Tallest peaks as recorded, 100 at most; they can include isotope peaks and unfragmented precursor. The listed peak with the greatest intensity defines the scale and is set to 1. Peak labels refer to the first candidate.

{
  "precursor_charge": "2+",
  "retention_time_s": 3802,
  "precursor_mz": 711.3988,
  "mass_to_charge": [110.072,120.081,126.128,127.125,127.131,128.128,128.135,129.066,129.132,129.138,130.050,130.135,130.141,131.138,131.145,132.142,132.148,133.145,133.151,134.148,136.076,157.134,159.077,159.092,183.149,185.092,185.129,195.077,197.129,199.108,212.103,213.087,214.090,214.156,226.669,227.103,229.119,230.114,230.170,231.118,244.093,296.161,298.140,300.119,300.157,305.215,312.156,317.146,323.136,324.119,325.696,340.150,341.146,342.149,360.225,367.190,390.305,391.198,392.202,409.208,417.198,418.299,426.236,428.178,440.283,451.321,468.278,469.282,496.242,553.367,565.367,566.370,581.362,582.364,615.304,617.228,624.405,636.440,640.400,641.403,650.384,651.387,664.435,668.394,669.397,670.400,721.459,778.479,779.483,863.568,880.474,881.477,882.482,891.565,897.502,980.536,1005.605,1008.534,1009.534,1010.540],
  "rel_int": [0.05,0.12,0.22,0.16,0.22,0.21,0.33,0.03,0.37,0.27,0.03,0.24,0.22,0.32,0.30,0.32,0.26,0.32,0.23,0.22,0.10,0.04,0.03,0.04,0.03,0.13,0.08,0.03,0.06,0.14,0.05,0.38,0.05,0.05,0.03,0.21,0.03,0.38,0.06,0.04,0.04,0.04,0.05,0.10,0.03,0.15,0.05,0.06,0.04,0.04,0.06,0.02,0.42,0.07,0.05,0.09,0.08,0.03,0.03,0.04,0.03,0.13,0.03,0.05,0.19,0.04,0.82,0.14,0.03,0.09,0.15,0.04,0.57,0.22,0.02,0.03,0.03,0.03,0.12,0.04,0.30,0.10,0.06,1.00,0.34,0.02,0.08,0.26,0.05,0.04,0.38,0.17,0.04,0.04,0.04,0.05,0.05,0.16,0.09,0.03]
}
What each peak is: {"417.20": "y4+", "418.30": "b1+ +[+304.2071]-I", "565.37": "b2+ +F", "664.44": "b3+ +V", "721.46": "b4+ +G", "778.48": "b5+ +G", "891.57": "b6+ +L", "1005.61": "b7+ +N", "390.31": "a1+", "636.44": "a3+", "863.57": "a6+", "120.08": "imm F", "305.22": "whole tag", "126.13": "reporter ion", "127.13": "reporter ion", "127.13": "reporter ion", "128.13": "reporter ion", "128.14": "reporter ion", "129.13": "reporter ion", "129.14": "reporter ion", "130.14": "reporter ion", "130.14": "reporter ion", "131.14": "reporter ion", "131.15": "reporter ion", "132.14": "reporter ion", "132.15": "reporter ion", "133.15": "reporter ion", "133.15": "reporter ion", "134.15": "reporter ion", "566.37": "b2+ iso1", "779.48": "b5+ iso1"}
Putative IDs:
1) [+304.2071]-IFVGGLNPEAT	moderate, 75%
Neutral mass: 1420.783 Da

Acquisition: The analysed material came from Homo sapiens. Conditions of this sample: strain: LNCaP; material: nuclear lysate. Peptides were produced with trypsin as the protease. The instrument was Orbitrap Exploris 480, and the fragmentation method was HCD.